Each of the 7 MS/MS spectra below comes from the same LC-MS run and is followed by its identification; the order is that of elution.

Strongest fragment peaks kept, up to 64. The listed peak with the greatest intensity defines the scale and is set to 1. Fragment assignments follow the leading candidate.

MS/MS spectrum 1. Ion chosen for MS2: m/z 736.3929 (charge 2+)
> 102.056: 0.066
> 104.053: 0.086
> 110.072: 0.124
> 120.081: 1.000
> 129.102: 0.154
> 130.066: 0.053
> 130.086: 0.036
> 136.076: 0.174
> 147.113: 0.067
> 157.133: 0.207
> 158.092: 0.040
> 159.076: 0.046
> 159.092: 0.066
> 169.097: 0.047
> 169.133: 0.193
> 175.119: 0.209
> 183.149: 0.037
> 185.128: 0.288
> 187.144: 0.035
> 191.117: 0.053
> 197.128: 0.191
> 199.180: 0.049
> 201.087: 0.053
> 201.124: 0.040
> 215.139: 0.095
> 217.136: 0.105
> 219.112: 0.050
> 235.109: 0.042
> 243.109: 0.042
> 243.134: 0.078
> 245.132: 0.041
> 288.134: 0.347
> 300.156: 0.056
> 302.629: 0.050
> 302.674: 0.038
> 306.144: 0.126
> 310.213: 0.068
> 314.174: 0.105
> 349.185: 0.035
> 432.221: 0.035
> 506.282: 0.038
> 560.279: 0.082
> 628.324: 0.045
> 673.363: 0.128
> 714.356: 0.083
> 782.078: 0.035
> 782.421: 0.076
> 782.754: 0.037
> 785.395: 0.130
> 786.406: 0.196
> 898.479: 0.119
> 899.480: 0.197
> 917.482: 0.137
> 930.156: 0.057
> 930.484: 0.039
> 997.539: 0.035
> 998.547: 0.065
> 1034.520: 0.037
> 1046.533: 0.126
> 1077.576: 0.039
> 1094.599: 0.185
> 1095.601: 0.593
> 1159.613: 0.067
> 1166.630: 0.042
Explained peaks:
- 175.12: y1 +R
- 714.36: y6
- 785.40: y7 +A
- 898.48: y8 +L
- 997.54: y9 +V
- 1094.60: y10 +P
- 159.08: b2 +AS
- 306.14: b3 +F
- 158.09: y1-NH3
- 1077.58: y10-NH3
- 288.13: b3-H2O
- 310.21: int. PVL
- 120.08: imm F
- 899.48: y8 isotope
- 998.55: y9 isotope
- 1095.60: y10 isotope
Plausible peptides:
- ASFAPVLASGFTFR with an M+1 precursor 99%
Calculated mass: 1469.7667 Da; Share of listed intensity explained: 45%; Bonds covered: 8 of 13; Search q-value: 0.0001

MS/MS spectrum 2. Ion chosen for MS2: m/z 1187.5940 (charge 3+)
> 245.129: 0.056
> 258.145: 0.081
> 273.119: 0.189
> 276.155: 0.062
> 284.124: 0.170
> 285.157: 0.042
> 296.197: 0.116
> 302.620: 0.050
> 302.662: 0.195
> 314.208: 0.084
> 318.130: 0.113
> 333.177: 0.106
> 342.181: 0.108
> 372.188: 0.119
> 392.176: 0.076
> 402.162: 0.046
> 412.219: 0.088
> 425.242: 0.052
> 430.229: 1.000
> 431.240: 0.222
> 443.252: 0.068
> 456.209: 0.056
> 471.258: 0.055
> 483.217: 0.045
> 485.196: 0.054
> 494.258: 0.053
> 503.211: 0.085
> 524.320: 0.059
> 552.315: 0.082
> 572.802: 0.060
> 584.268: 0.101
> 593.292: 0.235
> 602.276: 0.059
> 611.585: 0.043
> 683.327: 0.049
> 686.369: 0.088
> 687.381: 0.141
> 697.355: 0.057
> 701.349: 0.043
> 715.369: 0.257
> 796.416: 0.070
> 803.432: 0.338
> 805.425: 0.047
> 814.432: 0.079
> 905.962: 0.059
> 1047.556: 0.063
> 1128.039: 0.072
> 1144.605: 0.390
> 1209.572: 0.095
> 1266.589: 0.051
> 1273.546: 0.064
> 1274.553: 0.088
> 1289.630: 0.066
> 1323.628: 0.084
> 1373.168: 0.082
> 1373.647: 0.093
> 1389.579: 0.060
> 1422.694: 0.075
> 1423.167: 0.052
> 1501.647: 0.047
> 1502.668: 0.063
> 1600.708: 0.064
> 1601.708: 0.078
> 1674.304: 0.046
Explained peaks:
- 276.16: y2 +EK
- 333.18: y3 +G
- 430.23: y4 +P
- 593.29: y5 +Y
- 803.43: y7 +PL
- 1047.56: y9 +PF
- 1144.61: y10 +P
- 572.80: y10^2+
- 905.96: y15^2+
- 1128.04: y19^2+
- 1209.57: y20^2+ +Y
- 1323.63: y22^2+ +LD
- 1373.17: y23^2+ +V
- 1422.69: y24^2+ +V
- 314.21: b3 +VIT
- 443.25: b4 +E
- 715.37: b7 +SGQ
- 814.43: b8 +V
- 258.15: y2-H2O
- 412.22: y4-H2O
- 296.20: b3-H2O
- 425.24: b4-H2O
- 697.36: b7-H2O
- 796.42: b8-H2O
- 245.13: int. PF
- 273.12: int. SGQ
- 284.12: int. PGE
- 285.16: int. GQV
- 318.13: int. TES
- 342.18: int. PPF
- 372.19: int. SGQV
- 402.16: int. ESGQ
- 471.26: int. PLYP
- 552.32: int. PPFPL
Plausible peptides:
- VITESGQVVLDYGEEEYRFAQ(+0.98)PPFPLYPGEK with an M+2 precursor 90%
Calculated mass: 3557.7242 Da; Share of listed intensity explained: 68%; Bonds covered: 15 of 30

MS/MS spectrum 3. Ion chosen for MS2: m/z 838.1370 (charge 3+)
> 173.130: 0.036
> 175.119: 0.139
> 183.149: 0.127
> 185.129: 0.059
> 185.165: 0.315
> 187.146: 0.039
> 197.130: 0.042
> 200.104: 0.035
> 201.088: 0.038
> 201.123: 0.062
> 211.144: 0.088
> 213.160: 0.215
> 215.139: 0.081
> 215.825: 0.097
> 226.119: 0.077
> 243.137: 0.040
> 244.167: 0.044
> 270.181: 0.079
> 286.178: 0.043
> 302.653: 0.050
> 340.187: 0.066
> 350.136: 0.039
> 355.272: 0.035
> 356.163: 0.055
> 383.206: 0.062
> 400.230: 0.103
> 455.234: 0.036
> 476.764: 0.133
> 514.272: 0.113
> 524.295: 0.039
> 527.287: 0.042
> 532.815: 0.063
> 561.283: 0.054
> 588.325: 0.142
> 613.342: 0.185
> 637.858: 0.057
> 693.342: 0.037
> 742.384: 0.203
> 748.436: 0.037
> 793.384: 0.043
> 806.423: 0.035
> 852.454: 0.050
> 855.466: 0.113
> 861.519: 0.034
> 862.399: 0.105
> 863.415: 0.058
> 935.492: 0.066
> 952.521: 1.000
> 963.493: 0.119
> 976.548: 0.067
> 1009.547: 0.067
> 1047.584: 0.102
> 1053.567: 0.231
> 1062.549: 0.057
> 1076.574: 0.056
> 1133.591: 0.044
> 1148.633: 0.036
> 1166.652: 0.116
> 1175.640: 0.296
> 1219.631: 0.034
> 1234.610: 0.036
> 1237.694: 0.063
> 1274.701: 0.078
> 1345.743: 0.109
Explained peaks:
- 175.12: y1 +R
- 400.23: y3 +PQ
- 514.27: y4 +N
- 613.34: y5 +V
- 742.38: y6 +E
- 855.47: y7 +L
- 952.52: y8 +P
- 476.76: y8^2+
- 1053.57: y9 +T
- 527.29: y9^2+
- 1166.65: y10 +L
- 1237.69: y11 +A
- 213.16: b2 +VI
- 270.18: b3 +G
- 748.44: b7
- 861.52: b8 +L
- 976.55: b9 +D
- 1047.58: b10 +A
- 524.30: b10^2+
- 1175.64: b11 +Q
- 588.33: b11^2+
- 1274.70: b12 +V
- 637.86: b12^2+
- 1345.74: b13 +A
- 383.21: y3-NH3
- 935.49: y8-NH3
- 1148.63: y10-H2O
- 185.17: a2
- 183.15: int. PL-CO
- 185.13: int. AL
- 187.15: int. LT-CO
- 197.13: int. LT-H2O
- 200.10: int. AQ
- 211.14: int. PL
- 215.14: int. LT
- 226.12: int. PQ
- 286.18: int. ALT
- 340.19: int. PLE
Plausible peptides:
- VIGILDHLDAQVALTPLEVNPQR with an M+1 precursor 99%
Calculated mass: 2510.3857 Da; Share of listed intensity explained: 78%; Bonds covered: 17 of 22; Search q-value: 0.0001

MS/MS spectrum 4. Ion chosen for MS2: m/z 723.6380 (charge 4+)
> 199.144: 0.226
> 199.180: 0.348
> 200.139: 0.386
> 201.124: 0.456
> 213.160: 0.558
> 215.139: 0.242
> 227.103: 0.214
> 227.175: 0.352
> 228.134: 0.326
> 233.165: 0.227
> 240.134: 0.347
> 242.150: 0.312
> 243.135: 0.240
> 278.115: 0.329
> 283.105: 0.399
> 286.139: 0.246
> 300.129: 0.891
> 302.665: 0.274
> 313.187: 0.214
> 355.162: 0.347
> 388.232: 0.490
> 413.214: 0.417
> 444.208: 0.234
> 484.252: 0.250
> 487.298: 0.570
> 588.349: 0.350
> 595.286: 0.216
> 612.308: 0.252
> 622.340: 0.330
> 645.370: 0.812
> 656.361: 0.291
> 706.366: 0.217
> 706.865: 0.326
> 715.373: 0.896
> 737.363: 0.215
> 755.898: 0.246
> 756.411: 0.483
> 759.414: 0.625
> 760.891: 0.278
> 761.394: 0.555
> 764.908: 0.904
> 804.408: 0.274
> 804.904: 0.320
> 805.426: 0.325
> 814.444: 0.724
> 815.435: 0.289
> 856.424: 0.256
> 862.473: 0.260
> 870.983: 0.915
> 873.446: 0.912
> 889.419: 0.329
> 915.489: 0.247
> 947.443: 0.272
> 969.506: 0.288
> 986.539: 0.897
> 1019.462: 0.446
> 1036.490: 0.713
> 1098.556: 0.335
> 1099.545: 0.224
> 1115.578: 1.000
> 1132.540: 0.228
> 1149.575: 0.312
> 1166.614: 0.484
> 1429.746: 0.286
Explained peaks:
- 388.23: y3 +NVR
- 487.30: y4 +V
- 588.35: y5 +T
- 645.37: y6 +G
- 759.41: y7 +N
- 873.45: y8 +N
- 986.54: y9 +L
- 1115.58: y10 +E
- 622.34: y11^2+ +K
- 1429.75: y13 +GE
- 715.37: y13^2+
- 764.91: y14^2+ +V
- 814.44: y15^2+ +V
- 870.98: y16^2+ +L
- 300.13: b3 +NGQ
- 413.21: b4 +L
- 484.25: b5 +A
- 612.31: b6 +Q
- 889.42: b8 +YN
- 1036.49: b9 +F
- 1149.58: b10 +I
- 856.42: y8-NH3
- 969.51: y9-NH3
- 1098.56: y10-NH3
- 706.37: y13-H2O^2+
- 706.87: y13-NH3^2+
- 755.90: y14-H2O^2+
- 805.43: y15-H2O^2+
- 862.47: y16-NH3^2+
- 283.11: b3-NH3
- 595.29: b6-NH3
- 1019.46: b9-NH3
- 1132.54: b10-NH3
- 199.14: int. VV
- 199.18: int. IL-CO
- 200.14: int. LN-CO
- 201.12: int. TV
- 213.16: int. LV
- 215.14: int. EL-CO
- 227.18: int. IL
- 228.13: int. LN
- 242.15: int. QL
- 243.14: int. EL
- 278.12: int. YN
- 286.14: int. VGE
- 313.19: int. QLA
- 444.21: int. GEKE
Plausible peptides:
- NGQLAQYNFILVVGEKELNNGTVNVR with an M+2 precursor 99%
Calculated mass: 2888.5145 Da; Share of listed intensity explained: 80%; Bonds covered: 19 of 25; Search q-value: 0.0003

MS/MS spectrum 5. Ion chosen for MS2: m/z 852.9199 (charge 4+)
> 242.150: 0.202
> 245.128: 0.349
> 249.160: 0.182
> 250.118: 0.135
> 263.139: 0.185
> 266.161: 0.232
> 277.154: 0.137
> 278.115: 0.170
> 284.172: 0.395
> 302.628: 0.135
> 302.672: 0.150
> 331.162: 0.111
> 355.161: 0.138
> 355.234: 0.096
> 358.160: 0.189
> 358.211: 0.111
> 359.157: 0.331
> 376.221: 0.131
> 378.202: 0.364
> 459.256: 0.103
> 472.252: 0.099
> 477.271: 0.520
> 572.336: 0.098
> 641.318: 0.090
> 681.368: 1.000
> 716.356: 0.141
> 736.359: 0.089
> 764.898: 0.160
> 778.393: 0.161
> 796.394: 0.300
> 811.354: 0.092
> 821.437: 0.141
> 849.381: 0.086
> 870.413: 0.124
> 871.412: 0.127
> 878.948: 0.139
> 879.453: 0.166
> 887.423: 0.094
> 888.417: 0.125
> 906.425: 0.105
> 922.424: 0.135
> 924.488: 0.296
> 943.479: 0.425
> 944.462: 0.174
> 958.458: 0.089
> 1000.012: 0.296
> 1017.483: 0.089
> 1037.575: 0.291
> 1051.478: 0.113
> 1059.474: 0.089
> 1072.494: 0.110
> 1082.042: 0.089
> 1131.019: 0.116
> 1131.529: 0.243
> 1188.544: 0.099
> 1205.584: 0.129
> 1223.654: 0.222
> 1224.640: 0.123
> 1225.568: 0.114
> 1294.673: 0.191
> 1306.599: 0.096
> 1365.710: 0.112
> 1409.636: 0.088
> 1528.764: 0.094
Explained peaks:
- 284.17: y2 +HK
- 681.37: y6
- 796.39: y7 +D
- 924.49: y8 +K
- 1037.58: y9 +L
- 1223.65: y10 +W
- 1294.67: y11 +A
- 1365.71: y12 +A
- 1528.76: y13 +Y
- 764.90: y13^2+
- 821.44: y14^2+ +I
- 878.95: y15^2+ +D
- 943.48: y16^2+ +E
- 1000.01: y17^2+ +I
- 359.16: b4
- 716.36: b7 +PFL
- 887.42: b9 +NG
- 958.46: b10 +A
- 1409.64: b14
- 266.16: y2-H2O
- 778.39: y7-H2O
- 870.41: b9-NH3
- 331.16: a4
- 245.13: int. PF
- 249.16: int. YI-CO
- 250.12: int. NY-CO
- 277.15: int. YI
- 278.12: int. NY
- 358.16: int. IED
- 358.21: int. PFL
- 472.25: int. PFLN
- 871.41: b9-NH3 isotope
- 879.45: y15^2+ isotope
Plausible peptides:
- SAAEPFLNGASSNYIEDIYAAWLKDPNSVHK with an M+1 precursor 98%
Calculated mass: 3406.6470 Da; Share of listed intensity explained: 62%; Bonds covered: 17 of 30; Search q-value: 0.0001

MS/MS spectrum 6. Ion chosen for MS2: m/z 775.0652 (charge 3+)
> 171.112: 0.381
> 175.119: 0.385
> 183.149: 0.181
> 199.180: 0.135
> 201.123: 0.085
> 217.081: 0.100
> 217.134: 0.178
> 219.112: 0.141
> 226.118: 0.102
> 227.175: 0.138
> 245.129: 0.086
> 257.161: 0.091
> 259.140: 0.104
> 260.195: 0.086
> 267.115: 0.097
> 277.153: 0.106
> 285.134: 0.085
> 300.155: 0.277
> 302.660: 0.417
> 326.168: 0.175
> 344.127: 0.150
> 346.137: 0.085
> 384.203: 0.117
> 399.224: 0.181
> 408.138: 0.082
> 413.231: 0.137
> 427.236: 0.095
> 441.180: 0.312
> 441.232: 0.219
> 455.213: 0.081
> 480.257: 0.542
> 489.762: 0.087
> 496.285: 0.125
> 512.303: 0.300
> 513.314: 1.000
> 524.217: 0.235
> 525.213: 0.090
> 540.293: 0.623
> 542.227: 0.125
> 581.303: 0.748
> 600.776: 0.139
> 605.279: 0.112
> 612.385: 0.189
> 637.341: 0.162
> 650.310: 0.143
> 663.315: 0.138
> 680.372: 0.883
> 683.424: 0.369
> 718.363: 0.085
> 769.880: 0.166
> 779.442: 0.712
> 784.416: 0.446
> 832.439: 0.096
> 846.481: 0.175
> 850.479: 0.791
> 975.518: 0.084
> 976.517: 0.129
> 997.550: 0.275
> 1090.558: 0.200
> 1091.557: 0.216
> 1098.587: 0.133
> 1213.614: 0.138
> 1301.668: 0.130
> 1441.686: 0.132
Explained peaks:
- 175.12: y1 +R
- 480.26: y4 +GFT
- 581.30: y5 +T
- 680.37: y6 +V
- 779.44: y7 +V
- 850.48: y8 +A
- 997.55: y9 +F
- 1098.59: y10 +T
- 1213.61: y11 +D
- 1441.69: y13 +PM
- 769.88: y14^2+ +P
- 441.23: b4
- 540.29: b5 +V
- 637.34: b6 +P
- 784.42: b7 +F
- 489.76: b9^2+ +PP
- 663.32: b12^2+ +MDT
- 259.14: y2-NH3
- 1091.56: b10-H2O
- 413.23: a4
- 171.11: int. AV
- 201.12: int. VT
- 217.08: int. DT
- 217.13: int. PF-CO
- 219.11: int. FA
- 245.13: int. PF
- 285.13: int. FH
- 344.13: int. PMD
- 384.20: int. VFH
- 441.18: int. PPMD
- 542.23: int. PPMDT
Plausible peptides:
- GVFHVPFPPMDTFAVVTGFTR with an M+1 precursor 99%
Calculated mass: 2321.1667 Da; Share of listed intensity explained: 60%; Bonds covered: 15 of 20; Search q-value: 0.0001

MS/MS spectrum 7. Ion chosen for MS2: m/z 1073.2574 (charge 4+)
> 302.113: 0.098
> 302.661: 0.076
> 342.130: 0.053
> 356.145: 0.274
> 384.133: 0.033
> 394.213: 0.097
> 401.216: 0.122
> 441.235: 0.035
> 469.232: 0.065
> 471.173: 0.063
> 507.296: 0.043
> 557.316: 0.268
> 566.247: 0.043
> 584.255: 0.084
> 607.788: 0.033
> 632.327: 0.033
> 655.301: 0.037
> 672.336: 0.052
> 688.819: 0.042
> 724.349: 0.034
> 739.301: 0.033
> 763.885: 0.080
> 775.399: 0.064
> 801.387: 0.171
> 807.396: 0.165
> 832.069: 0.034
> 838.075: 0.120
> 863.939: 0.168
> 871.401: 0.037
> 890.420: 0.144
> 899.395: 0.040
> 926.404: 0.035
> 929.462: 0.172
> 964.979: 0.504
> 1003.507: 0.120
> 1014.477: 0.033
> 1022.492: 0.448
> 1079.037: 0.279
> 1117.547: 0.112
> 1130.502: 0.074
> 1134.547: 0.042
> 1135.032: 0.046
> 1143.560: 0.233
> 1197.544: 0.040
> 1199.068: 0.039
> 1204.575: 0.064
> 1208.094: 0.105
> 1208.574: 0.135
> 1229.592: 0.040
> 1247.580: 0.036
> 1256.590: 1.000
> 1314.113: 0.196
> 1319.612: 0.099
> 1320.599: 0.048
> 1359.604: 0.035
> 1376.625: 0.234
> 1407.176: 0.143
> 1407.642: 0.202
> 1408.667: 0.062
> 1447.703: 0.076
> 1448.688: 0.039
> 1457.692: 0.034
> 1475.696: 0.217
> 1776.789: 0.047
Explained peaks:
- 401.22: y3 +PER
- 557.32: y4 +R
- 672.34: y5 +D
- 801.39: y6 +E
- 607.79: y10^2+
- 763.89: y13^2+ +AQI
- 807.40: y14^2+ +S
- 863.94: y15^2+ +L
- 929.46: y16^2+ +M
- 964.98: y17^2+ +A
- 1022.49: y18^2+ +D
- 1079.04: y19^2+ +I
- 1143.56: y20^2+ +E
- 1208.09: y21^2+ +E
- 1256.59: y22^2+ +P
- 838.08: y22^3+
- 1314.11: y23^2+ +D
- 1407.18: y24^2+ +W
- 394.21: b3 +VFF
- 507.30: b4 +I
- 775.40: b6 +MH
- 890.42: b7 +D
- 1003.51: b8 +L
- 1117.55: b9 +N
- 1204.58: b10 +S
- 1319.61: b11 +D
- 1376.63: b12 +G
- 688.82: b12^2+
- 1475.70: b13 +V
- 1776.79: b15 +WD
- 899.40: y7-NH3
- 1197.54: y10-NH3
- 1134.55: y20-H2O^2+
- 1135.03: y20-NH3^2+
- 1199.07: y21-H2O^2+
- 1247.58: y22-H2O^2+
- 1447.70: y25-H2O^2+
- 1359.60: b12-NH3
- 1457.69: b13-H2O
- 302.11: int. WD
- 342.13: int. DPE
- 356.15: int. PEE
- 384.13: int. MHD
- 469.23: int. PEEI
- 471.17: int. DPEE
- 584.26: int. PEEID
Plausible peptides:
- VFFIMHDLNSDGVWDPEEIDAMLSAQIGQIDEDRPER with an M+2 precursor 99%
Calculated mass: 4286.9889 Da; Share of listed intensity explained: 86%; Bonds covered: 26 of 36; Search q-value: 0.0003

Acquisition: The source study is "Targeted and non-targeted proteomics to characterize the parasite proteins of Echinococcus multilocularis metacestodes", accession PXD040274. This one is from Echinococcus multilocularis. The peptides result from digestion with trypsin. Ion dissociation was performed by HCD.